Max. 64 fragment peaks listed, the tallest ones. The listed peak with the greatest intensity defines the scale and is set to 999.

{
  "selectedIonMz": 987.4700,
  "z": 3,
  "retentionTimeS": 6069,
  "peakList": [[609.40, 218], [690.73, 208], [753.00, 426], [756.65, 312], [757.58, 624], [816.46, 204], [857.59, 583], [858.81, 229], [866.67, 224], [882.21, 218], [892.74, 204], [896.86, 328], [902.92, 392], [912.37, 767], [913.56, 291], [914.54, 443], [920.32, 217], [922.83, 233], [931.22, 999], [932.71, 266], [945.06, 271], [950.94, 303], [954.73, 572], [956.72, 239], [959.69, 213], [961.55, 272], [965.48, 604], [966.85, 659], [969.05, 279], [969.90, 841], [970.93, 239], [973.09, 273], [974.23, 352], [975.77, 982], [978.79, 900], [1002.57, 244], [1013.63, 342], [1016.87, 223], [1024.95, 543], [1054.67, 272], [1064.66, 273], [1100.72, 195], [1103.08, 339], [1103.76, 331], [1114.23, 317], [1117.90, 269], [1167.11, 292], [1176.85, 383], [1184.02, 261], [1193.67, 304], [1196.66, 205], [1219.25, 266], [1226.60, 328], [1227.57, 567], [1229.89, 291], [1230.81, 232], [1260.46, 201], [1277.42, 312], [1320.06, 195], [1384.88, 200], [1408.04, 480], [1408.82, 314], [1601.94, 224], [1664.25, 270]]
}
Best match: DPTN[+0.9840]IKWGEAGAEYVVESTGVFTTMEK, probability 0.70; else something else, probability 0.30
Precursor neutral mass: 2959.388 Da
Annotated peaks: 609.40 is y5 | 756.65 is y6 | 866.67 is b16^2+ | 912.37 is y8 | 931.22 is b17^2+ | 974.23 is b18^2+ | 1013.63 is y9 | 1024.95 is b19^2+ or y19^2+ | 1100.72 is y10 | 1103.08 is b21^2+ | 1176.85 is b22^2+ | 1227.57 is b23^2+ | 1277.42 is b24^2+ | 1408.04 is b26^2+

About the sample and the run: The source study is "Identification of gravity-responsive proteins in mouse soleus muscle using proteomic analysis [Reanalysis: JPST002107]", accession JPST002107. The analysed material came from Mus musculus. For digestion, trypsin was used. Instrument: LTQ Orbitrap Elite; fragmentation: CID. Fragment masses are of low resolution, good to about 0.5 m/z.